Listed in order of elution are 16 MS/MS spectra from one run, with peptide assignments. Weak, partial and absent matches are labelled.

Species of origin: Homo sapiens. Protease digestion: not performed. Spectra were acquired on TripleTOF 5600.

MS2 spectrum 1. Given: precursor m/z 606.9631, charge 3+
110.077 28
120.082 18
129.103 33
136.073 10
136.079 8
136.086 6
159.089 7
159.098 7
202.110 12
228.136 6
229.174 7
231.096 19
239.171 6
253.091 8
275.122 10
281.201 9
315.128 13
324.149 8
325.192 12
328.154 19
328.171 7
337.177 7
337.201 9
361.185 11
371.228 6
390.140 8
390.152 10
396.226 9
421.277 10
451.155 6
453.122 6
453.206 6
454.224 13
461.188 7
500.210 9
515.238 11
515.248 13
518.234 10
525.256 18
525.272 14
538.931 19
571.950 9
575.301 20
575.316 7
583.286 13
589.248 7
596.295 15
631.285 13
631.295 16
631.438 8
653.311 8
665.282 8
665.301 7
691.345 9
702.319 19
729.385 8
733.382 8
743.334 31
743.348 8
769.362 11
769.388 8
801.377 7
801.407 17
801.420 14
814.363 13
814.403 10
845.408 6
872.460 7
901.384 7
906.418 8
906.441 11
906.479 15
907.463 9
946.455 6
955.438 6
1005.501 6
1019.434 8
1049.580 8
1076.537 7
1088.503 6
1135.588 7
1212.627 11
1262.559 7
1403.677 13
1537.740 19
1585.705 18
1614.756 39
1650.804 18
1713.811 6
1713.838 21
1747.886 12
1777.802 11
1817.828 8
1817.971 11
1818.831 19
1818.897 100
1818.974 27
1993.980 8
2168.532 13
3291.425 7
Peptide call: APLNEAM[+15.9949]AVLQHHDAVS
Reliability: 0.99
Not ruled out: none
Calculated mass: 1817.8730 Da | Bonds covered: 12 of 16
Assignments: 665.301 y6, 906.441 y8, 1005.501 y9, 1076.537 y10, 769.362 y14^2+, 1650.804 y15, 583.286 y16^3+, 396.226 b4, 525.272 b5, 596.295 b6, 743.334 b7, 814.363 b8, 1614.756 b15, 1713.838 b16, 324.149 y6-18^2+

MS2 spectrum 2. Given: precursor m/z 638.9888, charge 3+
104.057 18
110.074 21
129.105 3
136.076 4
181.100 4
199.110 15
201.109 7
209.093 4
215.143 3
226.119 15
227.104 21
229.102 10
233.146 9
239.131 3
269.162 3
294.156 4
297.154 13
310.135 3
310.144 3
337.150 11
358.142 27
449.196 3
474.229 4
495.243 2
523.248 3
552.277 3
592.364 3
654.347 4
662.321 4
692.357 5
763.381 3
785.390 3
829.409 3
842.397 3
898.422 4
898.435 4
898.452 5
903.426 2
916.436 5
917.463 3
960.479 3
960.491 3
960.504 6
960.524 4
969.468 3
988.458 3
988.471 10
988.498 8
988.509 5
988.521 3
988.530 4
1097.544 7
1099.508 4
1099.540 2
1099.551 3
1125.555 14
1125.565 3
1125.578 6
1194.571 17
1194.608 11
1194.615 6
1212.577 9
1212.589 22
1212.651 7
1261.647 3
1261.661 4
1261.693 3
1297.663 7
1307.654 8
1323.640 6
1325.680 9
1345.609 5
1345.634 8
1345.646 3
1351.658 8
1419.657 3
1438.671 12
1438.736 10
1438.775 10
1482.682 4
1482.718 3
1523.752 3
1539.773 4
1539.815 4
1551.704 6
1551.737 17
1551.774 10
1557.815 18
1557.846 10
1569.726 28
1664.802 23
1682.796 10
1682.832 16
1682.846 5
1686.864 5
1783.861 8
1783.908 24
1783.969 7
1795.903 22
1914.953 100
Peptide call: MPEPQAPGRYFAHSILT
Reliability: 0.99
Not ruled out: none
Calculated mass: 1913.9458 Da | Bonds covered: 9 of 16
Assignments: 233.146 y2, 1261.661 y11, 1557.815 y14, 1686.864 y15, 1783.908 y16, 229.102 b2, 358.142 b3, 1345.634 b12, 1482.682 b13, 1569.726 b14, 1682.796 b15, 1795.903 b16, 898.452 b16^2+, 215.143 y2-18, 1539.815 y14-18, 474.229 b9-17^2+, 1551.704 b14-18, 1664.802 b15-18, 201.109 a2, 1914.953 parent, 226.119 internal APG, 297.154 internal PQA, 523.248 internal PEPQA, 110.074 imm(H), 136.076 imm(Y)

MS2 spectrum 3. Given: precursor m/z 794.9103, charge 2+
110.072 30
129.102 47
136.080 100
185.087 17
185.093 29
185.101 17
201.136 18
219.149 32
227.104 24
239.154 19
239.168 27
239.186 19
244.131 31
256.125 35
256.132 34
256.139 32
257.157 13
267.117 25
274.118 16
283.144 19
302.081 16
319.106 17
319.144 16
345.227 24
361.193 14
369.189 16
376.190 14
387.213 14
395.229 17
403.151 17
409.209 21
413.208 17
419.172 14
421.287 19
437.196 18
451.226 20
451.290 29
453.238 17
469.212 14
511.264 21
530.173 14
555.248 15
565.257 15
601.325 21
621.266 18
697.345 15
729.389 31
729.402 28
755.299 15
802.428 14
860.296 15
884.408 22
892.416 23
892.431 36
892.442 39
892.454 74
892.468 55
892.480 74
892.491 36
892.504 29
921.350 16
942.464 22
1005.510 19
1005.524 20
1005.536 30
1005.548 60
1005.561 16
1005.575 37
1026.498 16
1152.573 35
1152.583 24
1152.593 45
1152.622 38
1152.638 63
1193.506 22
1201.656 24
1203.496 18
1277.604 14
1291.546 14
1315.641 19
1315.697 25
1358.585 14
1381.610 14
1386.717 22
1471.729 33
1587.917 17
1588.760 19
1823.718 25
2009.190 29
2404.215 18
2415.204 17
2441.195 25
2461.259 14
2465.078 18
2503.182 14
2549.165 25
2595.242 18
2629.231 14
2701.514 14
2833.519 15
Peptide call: TTAYFLYQQQGRL
Reliability: 0.90
Not ruled out: none
Calculated mass: 1587.8045 Da | Bonds covered: 7 of 12
Assignments: 345.227 y3, 729.402 y6, 892.468 y7, 1005.548 y8, 1152.622 y9, 1315.697 y10, 1386.717 y11, 437.196 b4, 697.345 b6, 185.093 b2-18, 256.132 b3-18, 409.209 a4

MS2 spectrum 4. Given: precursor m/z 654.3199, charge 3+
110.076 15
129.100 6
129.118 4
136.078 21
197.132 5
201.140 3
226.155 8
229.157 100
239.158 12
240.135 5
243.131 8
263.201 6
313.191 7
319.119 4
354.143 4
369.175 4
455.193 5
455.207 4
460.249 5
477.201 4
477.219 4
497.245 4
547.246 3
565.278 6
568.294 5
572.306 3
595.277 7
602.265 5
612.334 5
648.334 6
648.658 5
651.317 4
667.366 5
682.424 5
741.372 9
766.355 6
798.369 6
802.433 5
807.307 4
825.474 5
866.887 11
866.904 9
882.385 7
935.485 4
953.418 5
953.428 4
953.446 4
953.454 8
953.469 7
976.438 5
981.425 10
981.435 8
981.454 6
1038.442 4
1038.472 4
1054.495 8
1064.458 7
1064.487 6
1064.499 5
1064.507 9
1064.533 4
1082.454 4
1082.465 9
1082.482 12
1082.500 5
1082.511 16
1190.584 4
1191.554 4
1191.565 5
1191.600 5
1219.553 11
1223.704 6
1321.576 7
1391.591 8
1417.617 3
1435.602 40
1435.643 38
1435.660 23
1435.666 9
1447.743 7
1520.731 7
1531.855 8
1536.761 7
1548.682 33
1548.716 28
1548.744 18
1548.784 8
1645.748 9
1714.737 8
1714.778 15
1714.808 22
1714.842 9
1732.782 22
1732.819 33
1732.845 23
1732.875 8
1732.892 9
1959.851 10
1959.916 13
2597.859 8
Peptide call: SGERFTCTVTHTDLPSPL
Reliability: 0.90
Not ruled out: none
Calculated mass: 1959.9360 Da | Bonds covered: 8 of 17
Assignments: 229.157 y2, 882.385 b8, 981.454 b9, 1082.500 b10, 1219.553 b11, 1435.643 b13, 1548.716 b14, 1645.748 b15, 1732.782 b16, 866.904 b16^2+, 1064.487 b10-18, 1417.617 b13-18, 766.355 b14-17^2+, 1714.778 b16-18, 953.454 a9, 1191.565 a11, 1520.731 a14, 354.143 internal HTD, 455.193 internal THTD

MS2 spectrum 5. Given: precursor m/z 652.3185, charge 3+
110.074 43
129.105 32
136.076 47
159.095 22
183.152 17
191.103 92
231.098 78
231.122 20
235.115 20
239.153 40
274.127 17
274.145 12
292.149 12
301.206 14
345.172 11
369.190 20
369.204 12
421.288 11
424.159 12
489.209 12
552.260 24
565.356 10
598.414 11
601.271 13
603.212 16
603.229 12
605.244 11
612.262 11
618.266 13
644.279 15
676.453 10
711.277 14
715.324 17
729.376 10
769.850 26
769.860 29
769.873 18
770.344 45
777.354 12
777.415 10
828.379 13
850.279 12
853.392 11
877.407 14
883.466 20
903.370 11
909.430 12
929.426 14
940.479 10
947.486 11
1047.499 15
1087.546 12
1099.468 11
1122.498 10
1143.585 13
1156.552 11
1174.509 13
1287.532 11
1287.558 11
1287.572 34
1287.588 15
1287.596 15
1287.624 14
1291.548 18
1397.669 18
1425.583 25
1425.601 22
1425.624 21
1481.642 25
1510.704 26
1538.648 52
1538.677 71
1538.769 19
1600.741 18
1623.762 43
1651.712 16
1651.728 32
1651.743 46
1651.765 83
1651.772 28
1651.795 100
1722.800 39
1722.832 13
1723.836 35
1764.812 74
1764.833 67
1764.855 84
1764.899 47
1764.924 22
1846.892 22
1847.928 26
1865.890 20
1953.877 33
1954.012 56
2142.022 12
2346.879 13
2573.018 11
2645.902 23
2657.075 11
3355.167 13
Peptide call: LPGPHYYTWGDHGGIITA
Reliability: 0.80
Not ruled out: none
Assignments: 191.103 y2, 1287.572 b11, 1481.642 b13, 1538.677 b14, 769.850 b14^2+, 1651.765 b15, 1764.855 b16, 1865.890 b17, 183.152 a2, 1623.762 a15, 552.260 internal PGPHY, 715.324 internal PGPHYY, 110.074 imm(H), 136.076 imm(Y)

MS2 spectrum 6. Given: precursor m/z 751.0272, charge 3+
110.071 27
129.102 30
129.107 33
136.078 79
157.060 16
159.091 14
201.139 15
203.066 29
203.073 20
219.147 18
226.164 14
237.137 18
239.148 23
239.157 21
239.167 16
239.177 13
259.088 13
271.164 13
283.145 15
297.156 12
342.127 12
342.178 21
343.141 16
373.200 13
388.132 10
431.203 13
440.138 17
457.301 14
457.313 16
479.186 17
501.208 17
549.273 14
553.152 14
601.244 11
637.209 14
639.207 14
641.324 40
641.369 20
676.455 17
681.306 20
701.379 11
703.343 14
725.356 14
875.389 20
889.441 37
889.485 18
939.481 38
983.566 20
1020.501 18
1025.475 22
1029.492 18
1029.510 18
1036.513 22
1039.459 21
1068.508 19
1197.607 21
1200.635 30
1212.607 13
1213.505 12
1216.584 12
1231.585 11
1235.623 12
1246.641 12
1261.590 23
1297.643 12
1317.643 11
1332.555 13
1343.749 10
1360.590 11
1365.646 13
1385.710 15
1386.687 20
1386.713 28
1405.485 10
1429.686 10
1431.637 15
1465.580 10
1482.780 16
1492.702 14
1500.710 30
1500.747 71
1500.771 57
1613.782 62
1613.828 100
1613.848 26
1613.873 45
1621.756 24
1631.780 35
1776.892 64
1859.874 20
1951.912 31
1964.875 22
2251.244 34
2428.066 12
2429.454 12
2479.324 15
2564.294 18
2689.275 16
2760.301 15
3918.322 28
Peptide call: SDGNTYLNWFQQRPGQSPR
Reliability: 0.90
Not ruled out: none
Calculated mass: 2250.0566 Da | Bonds covered: 8 of 18
Assignments: 641.324 y6, 1200.635 y10, 1386.713 y11, 1500.747 y12, 1613.828 y13, 1776.892 y14, 939.481 y15^2+, 203.066 b2, 342.178 y3-17, 1036.513 y9-17, 136.078 imm(Y), 159.091 imm(W)

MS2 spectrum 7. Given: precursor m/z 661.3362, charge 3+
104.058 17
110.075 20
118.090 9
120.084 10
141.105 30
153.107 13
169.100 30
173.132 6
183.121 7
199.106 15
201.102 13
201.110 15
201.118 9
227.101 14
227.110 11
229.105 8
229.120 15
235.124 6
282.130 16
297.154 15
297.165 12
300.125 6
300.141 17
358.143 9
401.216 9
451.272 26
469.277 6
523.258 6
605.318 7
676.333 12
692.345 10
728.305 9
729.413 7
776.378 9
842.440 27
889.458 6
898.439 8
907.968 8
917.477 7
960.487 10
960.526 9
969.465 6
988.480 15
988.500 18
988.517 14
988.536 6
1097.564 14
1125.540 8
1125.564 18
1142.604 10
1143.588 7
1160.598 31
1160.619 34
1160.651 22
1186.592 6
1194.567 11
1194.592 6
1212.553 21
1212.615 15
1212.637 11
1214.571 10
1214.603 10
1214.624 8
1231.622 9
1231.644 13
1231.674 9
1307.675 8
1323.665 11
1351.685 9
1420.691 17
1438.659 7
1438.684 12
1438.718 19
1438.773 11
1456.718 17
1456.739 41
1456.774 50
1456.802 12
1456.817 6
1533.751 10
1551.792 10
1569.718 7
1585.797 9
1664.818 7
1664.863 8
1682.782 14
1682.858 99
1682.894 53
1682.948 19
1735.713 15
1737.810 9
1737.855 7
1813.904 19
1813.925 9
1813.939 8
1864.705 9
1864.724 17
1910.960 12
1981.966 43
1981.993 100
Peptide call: APMPEPQAPGRYFAHSIL
Reliability: 0.99
Not ruled out: none
Calculated mass: 1980.9880 Da | Bonds covered: 9 of 17
Assignments: 469.277 y4, 1160.619 y10, 1231.644 y11, 1456.774 y13, 1585.797 y14, 1682.858 y15, 1813.904 y16, 1910.960 y17, 169.100 b2, 300.141 b3, 1737.810 b16, 451.272 y4-18, 988.536 y8-18, 1142.604 y10-18, 1143.588 y10-17, 1214.624 y11-17, 1438.773 y13-18, 1664.863 y15-18, 898.439 y16-18^2+, 282.130 b3-18, 141.105 a2, 1981.993 parent, 297.154 internal PQA, 358.143 internal MPE

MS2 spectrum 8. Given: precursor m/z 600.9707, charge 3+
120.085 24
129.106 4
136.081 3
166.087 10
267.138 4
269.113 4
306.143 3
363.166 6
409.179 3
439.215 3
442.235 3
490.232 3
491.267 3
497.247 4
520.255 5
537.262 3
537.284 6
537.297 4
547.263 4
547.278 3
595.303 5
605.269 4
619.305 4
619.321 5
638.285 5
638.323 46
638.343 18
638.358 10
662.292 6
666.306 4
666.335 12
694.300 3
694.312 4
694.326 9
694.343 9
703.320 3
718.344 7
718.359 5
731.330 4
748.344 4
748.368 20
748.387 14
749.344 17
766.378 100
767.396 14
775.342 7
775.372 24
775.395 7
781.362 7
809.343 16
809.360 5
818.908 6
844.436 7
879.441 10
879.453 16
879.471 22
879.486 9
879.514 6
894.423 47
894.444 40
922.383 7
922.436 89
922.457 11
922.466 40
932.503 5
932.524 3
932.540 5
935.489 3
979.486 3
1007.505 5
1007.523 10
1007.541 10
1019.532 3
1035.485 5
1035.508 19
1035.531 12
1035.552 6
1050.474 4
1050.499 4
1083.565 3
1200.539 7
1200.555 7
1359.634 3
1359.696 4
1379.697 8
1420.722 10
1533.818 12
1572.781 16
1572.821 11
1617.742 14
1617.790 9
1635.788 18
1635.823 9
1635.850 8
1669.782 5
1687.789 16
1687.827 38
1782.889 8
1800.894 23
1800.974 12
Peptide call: IDGRFEGFIQTRGGTF
Reliability: 0.99
Not ruled out: none
Calculated mass: 1799.8955 Da | Bonds covered: 12 of 15
Assignments: 166.087 y1, 267.138 y2, 537.284 y5, 638.323 y6, 766.378 y7, 879.471 y8, 1083.565 y10, 1359.696 y12, 1572.781 y14, 1687.827 y15, 442.235 b4, 718.359 b6, 775.372 b7, 922.436 b8, 1035.531 b9, 1420.722 b12, 1635.823 b15, 306.143 y3-18, 363.166 y4-18, 520.255 y5-17, 748.368 y7-18, 749.344 y7-17, 1669.782 y15-18, 1617.790 b15-18, 894.444 a8, 1007.541 a9, 595.303 parent-17^3+

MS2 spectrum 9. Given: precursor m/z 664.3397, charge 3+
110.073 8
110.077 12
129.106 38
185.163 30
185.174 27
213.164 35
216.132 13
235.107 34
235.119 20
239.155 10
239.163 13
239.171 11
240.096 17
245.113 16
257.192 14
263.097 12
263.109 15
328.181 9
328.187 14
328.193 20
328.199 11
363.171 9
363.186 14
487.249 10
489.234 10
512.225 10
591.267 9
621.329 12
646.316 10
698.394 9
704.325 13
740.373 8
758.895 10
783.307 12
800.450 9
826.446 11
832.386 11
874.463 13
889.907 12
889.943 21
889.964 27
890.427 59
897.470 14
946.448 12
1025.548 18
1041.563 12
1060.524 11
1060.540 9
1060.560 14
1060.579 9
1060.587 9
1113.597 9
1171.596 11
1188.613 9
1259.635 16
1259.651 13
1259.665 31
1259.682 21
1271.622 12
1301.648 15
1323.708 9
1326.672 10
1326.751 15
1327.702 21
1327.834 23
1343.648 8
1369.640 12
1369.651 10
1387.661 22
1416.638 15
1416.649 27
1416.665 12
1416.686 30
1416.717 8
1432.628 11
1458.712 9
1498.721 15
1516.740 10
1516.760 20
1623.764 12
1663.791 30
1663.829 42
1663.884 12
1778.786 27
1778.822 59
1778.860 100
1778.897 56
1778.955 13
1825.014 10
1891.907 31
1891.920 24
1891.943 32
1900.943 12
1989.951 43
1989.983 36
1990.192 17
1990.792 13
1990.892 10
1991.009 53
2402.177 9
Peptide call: VLDFEQAQLERIADSKE
Reliability: 0.99
Not ruled out: none
Calculated mass: 1990.0007 Da | Bonds covered: 8 of 16
Assignments: 363.186 y3, 1060.560 y9, 1188.613 y10, 1259.665 y11, 1516.760 y13, 758.895 y13^2+, 1663.829 y14, 1778.860 y15, 889.943 y15^2+, 1891.943 y16, 213.164 b2, 328.187 b3, 1171.596 y10-17, 621.329 y11-18^2+, 1498.721 y13-18, 185.163 a2, 1991.009 parent

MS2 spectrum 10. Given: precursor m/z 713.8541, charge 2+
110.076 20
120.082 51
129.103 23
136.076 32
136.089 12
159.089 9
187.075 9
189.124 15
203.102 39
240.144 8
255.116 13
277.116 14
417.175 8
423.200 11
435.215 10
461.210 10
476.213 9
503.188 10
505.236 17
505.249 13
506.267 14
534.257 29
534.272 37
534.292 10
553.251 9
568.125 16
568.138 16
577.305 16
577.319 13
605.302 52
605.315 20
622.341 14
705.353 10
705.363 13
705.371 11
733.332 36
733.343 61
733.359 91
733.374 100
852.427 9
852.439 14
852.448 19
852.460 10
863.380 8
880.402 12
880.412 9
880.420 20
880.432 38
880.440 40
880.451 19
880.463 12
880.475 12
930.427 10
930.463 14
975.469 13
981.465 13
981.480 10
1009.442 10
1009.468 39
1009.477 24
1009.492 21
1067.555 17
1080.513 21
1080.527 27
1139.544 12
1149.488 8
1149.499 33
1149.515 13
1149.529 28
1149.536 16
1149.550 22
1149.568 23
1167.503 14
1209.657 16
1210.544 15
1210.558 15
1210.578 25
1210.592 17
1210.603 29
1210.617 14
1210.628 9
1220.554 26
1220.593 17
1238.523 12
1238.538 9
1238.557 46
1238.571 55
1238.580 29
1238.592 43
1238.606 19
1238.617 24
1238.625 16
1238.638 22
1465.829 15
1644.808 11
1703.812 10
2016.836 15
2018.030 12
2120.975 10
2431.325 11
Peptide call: RDYVAQFEASALG
Reliability: 0.99
Not ruled out: none
Calculated mass: 1425.6888 Da | Bonds covered: 7 of 12
Assignments: 189.124 y2, 534.272 b4, 605.302 b5, 733.359 b6, 880.432 b7, 1009.477 b8, 505.236 b8^2+, 1080.513 b9, 1238.580 b11, 975.469 y10-17, 1149.529 b10-18, 1220.554 b11-18, 705.371 a6, 852.439 a7, 981.480 a8, 1210.592 a11, 476.213 internal AQFE, 120.082 imm(F), 136.076 imm(Y)

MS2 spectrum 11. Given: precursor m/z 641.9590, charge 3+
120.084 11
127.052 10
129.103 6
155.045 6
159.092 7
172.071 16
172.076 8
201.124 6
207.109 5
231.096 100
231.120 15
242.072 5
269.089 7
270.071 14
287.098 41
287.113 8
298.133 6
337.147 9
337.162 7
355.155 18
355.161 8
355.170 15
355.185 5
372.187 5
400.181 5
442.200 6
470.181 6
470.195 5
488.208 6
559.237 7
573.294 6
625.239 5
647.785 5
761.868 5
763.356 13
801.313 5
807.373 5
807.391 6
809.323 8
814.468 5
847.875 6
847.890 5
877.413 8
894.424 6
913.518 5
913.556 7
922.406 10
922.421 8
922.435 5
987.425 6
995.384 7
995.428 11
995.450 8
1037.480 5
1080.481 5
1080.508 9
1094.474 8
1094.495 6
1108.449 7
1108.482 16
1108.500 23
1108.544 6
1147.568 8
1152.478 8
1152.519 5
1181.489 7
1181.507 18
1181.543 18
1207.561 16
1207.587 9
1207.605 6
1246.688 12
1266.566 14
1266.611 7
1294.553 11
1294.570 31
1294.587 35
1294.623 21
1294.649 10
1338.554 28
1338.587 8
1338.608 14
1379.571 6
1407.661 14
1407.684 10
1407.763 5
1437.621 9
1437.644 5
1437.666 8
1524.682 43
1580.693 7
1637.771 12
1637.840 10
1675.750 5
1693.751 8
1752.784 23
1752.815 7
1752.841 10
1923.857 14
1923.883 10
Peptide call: GNDLSVWDYAHQHGIPD
Reliability: 0.99
Not ruled out: none
Calculated mass: 1922.8547 Da | Bonds covered: 9 of 16
Assignments: 231.096 y2, 1037.480 y9, 1152.519 y10, 1338.587 y11, 1437.644 y12, 1524.682 y13, 1637.771 y14, 1752.784 y15, 172.071 b2, 287.098 b3, 400.181 b4, 1580.693 b14, 1693.751 b15, 155.045 b2-17, 269.089 b3-18, 270.071 b3-17, 470.195 b5-17, 1675.750 b15-18, 372.187 a4, 1923.857 parent, 337.162 internal AHQ, 159.092 imm(W)

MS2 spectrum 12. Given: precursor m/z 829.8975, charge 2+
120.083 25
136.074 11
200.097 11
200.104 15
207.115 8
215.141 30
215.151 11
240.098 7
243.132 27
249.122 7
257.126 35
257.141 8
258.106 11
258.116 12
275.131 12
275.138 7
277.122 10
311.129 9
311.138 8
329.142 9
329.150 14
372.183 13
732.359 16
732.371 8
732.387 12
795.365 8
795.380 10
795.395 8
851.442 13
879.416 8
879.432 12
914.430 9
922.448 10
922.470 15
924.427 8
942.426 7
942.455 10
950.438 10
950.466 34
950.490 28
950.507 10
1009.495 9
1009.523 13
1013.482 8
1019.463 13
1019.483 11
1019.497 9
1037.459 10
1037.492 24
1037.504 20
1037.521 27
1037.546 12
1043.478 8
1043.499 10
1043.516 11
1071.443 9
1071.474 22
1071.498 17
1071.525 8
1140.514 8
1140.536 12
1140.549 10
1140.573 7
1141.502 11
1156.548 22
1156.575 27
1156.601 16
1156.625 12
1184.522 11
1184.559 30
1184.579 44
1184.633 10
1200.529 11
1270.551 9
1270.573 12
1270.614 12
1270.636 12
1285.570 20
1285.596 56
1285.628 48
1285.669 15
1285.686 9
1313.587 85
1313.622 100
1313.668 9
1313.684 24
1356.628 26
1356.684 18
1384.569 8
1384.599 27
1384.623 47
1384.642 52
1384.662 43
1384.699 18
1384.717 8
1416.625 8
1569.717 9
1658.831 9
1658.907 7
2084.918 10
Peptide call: LEEFGRFASFEAQGA
Reliability: 0.99
Not ruled out: none
Calculated mass: 1657.7736 Da | Bonds covered: 11 of 14
Assignments: 275.138 y3, 1140.549 y11, 243.132 b2, 372.183 b3, 732.371 b6, 879.432 b7, 950.466 b8, 1037.504 b9, 1184.579 b10, 1313.622 b11, 1384.662 b12, 1569.717 b14, 257.126 y3-18, 258.106 y3-17, 329.142 y4-17, 1270.573 y12-17, 1019.497 b9-18, 215.141 a2, 851.442 a7, 1285.628 a11, 311.138 internal EAQ-18, 329.150 internal EAQ, 120.083 imm(F)

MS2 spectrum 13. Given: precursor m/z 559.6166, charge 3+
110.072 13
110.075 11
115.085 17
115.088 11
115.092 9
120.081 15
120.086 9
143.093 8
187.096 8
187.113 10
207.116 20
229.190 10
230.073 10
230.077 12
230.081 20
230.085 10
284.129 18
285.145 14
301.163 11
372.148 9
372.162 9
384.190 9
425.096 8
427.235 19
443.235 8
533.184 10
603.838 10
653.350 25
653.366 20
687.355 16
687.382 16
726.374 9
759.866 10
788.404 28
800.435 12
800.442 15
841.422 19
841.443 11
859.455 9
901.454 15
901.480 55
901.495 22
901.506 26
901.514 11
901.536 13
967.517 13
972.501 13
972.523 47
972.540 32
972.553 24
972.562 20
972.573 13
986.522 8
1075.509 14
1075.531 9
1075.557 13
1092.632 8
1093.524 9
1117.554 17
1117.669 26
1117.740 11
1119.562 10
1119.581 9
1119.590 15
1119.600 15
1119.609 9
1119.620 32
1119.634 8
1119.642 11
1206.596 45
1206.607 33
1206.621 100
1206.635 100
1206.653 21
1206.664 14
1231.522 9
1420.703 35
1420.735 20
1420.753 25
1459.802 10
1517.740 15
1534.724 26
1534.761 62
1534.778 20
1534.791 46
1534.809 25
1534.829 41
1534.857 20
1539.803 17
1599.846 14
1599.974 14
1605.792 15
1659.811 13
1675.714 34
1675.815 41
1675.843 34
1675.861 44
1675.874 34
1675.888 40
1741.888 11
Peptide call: AANDVSFATIRFHDL
Reliability: 0.99
Not ruled out: none
Calculated mass: 1675.8318 Da | Bonds covered: 11 of 14
Assignments: 384.190 y3, 687.355 y5, 800.442 y6, 901.495 y7, 972.523 y8, 1119.590 y9, 1206.621 y10, 653.350 y11^2+, 1420.735 y12, 1534.761 y13, 1605.792 y14, 372.148 b4, 1517.740 y13-17, 115.088 a2, 110.072 imm(H), 120.081 imm(F)

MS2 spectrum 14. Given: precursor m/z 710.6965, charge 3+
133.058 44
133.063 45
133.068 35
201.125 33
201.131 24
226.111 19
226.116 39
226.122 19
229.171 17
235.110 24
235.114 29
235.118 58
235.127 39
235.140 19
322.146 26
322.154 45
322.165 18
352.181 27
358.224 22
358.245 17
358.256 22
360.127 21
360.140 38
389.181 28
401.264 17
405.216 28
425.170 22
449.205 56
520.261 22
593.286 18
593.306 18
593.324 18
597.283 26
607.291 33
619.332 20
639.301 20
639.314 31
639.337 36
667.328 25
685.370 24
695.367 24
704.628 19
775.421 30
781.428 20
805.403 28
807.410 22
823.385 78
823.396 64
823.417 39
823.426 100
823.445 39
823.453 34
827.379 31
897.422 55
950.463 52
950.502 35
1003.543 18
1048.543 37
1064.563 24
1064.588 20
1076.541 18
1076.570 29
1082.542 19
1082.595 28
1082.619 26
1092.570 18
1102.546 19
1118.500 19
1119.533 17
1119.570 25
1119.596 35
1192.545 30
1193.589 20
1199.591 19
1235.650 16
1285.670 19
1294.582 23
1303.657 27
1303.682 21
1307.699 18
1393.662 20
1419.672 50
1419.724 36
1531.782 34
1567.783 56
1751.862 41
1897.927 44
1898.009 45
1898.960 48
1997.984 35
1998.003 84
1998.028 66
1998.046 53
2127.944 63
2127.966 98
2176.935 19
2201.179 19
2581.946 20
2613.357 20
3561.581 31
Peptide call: SPHPYQLPQALAPHVDFVGG
Reliability: 0.90
Not ruled out: none
Calculated mass: 2129.0694 Da | Bonds covered: 9 of 19
Assignments: 133.063 y2, 593.286 y6, 1082.542 y11, 1307.699 y13, 322.154 b3, 823.417 b7, 1119.570 b10, 1303.682 b12, 1751.862 b16, 1898.960 b17, 1998.028 b18, 1064.563 y11-18, 1193.589 y12-17, 1531.782 y15-17, 805.403 b7-18, 1102.546 b10-17, 1285.670 b12-18

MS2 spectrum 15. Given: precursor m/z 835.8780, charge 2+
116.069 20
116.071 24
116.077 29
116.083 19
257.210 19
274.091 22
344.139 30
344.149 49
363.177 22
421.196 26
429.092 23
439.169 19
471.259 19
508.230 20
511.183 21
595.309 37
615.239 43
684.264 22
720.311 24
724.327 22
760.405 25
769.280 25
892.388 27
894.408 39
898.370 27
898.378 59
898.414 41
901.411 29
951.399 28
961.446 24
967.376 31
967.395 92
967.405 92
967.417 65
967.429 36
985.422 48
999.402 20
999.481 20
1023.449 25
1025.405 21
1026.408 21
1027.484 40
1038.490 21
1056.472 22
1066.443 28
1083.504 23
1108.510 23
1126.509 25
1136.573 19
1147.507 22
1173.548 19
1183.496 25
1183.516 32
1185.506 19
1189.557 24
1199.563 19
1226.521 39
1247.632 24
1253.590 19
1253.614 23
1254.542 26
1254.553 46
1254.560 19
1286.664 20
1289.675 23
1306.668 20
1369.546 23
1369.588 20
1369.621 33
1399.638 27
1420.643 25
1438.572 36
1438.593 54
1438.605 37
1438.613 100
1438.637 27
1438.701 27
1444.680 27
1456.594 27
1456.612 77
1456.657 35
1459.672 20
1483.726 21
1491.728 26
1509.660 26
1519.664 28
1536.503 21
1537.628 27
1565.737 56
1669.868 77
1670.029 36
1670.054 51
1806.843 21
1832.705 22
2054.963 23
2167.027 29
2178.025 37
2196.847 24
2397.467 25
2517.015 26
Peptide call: DDLQPWHSFGADSVP
Reliability: 0.90
Not ruled out: none
Calculated mass: 1669.7372 Da | Bonds covered: 9 of 14
Assignments: 116.071 y1, 1199.563 y11, 344.149 b3, 892.388 b7, 1126.509 b9, 1183.516 b10, 1254.553 b11, 1369.588 b12, 1456.612 b13, 898.414 y9-18, 1438.605 b13-18, 720.311 b13-17^2+

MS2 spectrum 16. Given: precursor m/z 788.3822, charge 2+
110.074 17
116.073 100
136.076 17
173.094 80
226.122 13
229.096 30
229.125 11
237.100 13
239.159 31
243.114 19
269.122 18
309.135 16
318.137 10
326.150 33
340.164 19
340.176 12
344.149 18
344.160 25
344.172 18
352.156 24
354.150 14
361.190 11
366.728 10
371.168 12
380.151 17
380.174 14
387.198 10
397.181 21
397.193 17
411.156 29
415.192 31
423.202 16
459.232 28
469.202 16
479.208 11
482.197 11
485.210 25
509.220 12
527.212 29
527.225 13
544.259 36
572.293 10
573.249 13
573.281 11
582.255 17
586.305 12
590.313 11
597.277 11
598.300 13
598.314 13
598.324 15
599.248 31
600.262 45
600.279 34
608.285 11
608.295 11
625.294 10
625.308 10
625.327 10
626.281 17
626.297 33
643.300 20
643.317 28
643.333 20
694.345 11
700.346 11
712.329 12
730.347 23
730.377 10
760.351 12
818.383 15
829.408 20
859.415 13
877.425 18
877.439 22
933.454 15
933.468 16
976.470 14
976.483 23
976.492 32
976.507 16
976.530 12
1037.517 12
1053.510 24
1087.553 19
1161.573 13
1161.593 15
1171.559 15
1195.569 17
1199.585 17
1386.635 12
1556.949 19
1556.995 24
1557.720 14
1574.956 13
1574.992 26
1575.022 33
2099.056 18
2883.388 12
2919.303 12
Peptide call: GPGANFVSFVGQAGGGGP
Reliability: 0.99
Not ruled out: none
Calculated mass: 1574.7478 Da | Bonds covered: 9 of 17
Assignments: 173.094 y2, 344.160 y5, 415.192 y6, 600.279 y8, 933.454 y11, 397.181 b5, 544.259 b6, 643.317 b7, 730.347 b8, 877.425 b9, 976.492 b10, 1161.573 b12, 380.151 b5-17, 527.225 b6-17, 625.308 b7-18, 626.297 b7-17, 712.329 b8-18, 859.415 b9-18, 1386.635 b16-17, 226.122 internal PGA, 229.096 internal GGGG, 340.164 internal PGAN, 361.190 internal NFV, 586.305 internal PGANFV